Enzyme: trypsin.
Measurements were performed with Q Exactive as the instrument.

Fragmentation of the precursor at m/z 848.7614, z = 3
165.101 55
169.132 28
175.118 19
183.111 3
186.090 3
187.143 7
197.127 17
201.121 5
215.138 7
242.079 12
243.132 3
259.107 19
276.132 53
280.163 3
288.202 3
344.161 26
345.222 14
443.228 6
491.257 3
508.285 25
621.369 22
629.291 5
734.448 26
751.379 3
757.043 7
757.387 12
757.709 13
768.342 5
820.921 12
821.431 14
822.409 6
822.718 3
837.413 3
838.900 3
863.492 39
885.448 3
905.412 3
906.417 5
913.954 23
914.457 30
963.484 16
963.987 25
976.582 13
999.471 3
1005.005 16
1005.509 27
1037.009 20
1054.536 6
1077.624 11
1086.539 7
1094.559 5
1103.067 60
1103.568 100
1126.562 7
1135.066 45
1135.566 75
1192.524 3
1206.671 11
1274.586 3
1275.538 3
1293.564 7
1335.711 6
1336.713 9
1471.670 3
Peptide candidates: {"FQPVM(+15.99)VGEPSVEETIEILYGLR and a sodium ion in place of a proton (+21.982 Da), position not fixed by the fragments": "90%"}
Precursor neutral mass: 2543.262 Da
Fragment matches:
165.101 55 n/a
169.132 28 n/a
175.118 19 y1
183.111 3 n/a
186.090 3 n/a
187.143 7 n/a
197.127 17 n/a
201.121 5 n/a
215.138 7 n/a
242.079 12 n/a
243.132 3 n/a
259.107 19 b2-NH3
276.132 53 b2
280.163 3 n/a
288.202 3 y2
344.161 26 int. PVM(+15.99)
345.222 14 y3
443.228 6 int. PVM(+15.99)V
491.257 3 y4-NH3
508.285 25 y4
621.369 22 y5
629.291 5 n/a
734.448 26 y6
751.379 3 n/a
757.043 7 y20 3+
757.387 12 n/a
757.709 13 n/a
768.342 5 n/a
820.921 12 n/a
821.431 14 n/a
822.409 6 n/a
822.718 3 n/a
837.413 3 n/a
838.900 3 n/a
863.492 39 y7
885.448 3 y15 2+
905.412 3 n/a
906.417 5 n/a
913.954 23 y16 2+
914.457 30 y16 2+ isotope
963.484 16 y17 2+
963.987 25 y17 2+ isotope
976.582 13 y8
999.471 3 n/a
1005.005 16 y18-CH4SO 2+
1005.509 27 y18-CH4SO 2+ isotope
1037.009 20 y18 2+
1054.536 6 y19-CH4SO 2+
1077.624 11 y9
1086.539 7 y19 2+
1094.559 5 n/a
1103.067 60 y20-CH4SO 2+
1103.568 100 y20-CH4SO 2+ isotope
1126.562 7 y20-NH3 2+
1135.066 45 y20 2+
1135.566 75 y20 2+ isotope
1192.524 3 b11-NH3
1206.671 11 y10
1274.586 3 n/a
1275.538 3 n/a
1293.564 7 n/a
1335.711 6 y11
1336.713 9 y11 isotope
1471.670 3 n/a